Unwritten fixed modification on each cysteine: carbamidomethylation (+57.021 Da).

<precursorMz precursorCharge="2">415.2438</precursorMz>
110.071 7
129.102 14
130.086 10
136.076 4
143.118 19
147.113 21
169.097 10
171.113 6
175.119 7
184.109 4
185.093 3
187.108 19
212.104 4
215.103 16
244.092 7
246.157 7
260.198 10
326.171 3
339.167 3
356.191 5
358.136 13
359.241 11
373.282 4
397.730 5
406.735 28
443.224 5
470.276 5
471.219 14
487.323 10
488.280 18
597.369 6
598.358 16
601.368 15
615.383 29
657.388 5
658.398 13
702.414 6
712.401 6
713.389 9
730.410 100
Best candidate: VDQNLLK - 99%
Elemental formula: C36H64N10O12
Calculated mass: 828.4705 Da
Precursor mass error: +3.0 ppm
Intensity explained: 61%
Protein: Thimet oligopeptidase (Thop1, Q8C1A5)
Position in protein: 351-357
Protein's organism: Mus musculus
Neutral mass: 828.473 Da
Interpreted peaks:
110.071 7 [unassigned]
129.102 14 [y1-H2O]
130.086 10 [y1-NH3]
136.076 4 [unassigned]
143.118 19 [unassigned]
147.113 21 [y1]
169.097 10 [unassigned]
171.113 6 [unassigned]
175.119 7 [unassigned]
184.109 4 [unassigned]
185.093 3 [unassigned]
187.108 19 [a2]
212.104 4 [unassigned]
215.103 16 [b2]
244.092 7 [int(DQ)]
246.157 7 [unassigned]
260.198 10 [y2]
326.171 3 [unassigned]
339.167 3 [unassigned]
356.191 5 [int(QNL)]
358.136 13 [int(DQN)]
359.241 11 [unassigned]
373.282 4 [y3]
397.730 5 [unassigned]
406.735 28 [unassigned]
443.224 5 [unassigned]
470.276 5 [unassigned]
471.219 14 [int(DQNL)]
487.323 10 [y4]
488.280 18 [unassigned]
597.369 6 [unassigned]
598.358 16 [y5-NH3]
601.368 15 [unassigned]
615.383 29 [y5]
657.388 5 [unassigned]
658.398 13 [unassigned]
702.414 6 [unassigned]
712.401 6 [y6-H2O]
713.389 9 [y6-NH3]
730.410 100 [y6]

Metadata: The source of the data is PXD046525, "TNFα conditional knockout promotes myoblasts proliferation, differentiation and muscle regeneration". The analysed material came from Mus musculus. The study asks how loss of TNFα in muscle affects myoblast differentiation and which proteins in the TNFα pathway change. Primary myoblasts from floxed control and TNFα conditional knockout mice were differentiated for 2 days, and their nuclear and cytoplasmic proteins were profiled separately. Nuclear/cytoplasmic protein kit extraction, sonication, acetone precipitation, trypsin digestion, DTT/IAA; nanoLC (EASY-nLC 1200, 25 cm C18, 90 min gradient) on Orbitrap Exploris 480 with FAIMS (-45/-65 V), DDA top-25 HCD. Conditions of this sample: material: primary myoblasts; genotype: floxed control (Tnf flox); time: 2 days differentiation; extract: cytoplasmic protein fraction. The sample was digested using trypsin. Instrument = Orbitrap Exploris 480; fragmentation = HCD.